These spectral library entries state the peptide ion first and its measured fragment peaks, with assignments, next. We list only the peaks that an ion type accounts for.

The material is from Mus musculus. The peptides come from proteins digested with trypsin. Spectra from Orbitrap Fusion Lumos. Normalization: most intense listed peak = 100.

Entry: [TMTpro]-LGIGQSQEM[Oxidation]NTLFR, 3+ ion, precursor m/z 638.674
120.081	21	Imm-F
175.119	23	y1
186.087	12	internal-GQ
216.098	8	internal-QS
305.161	7	y2-NH3
305.214	22	intact tag
322.187	19	y2
390.303	11	a1
418.298	37	b1
435.271	13	y3
475.319	100	b2
536.318	12	y4
560.409	20	a3
588.403	60	b3
645.424	33	b4
650.361	20	y5
733.398	24	y6-CH4SO
773.482	18	b5
797.396	10	y6
862.440	39	y7-CH4SO
926.438	10	y7
990.498	15	y8-CH4SO
1077.529	23	y9-CH4SO
How sure: high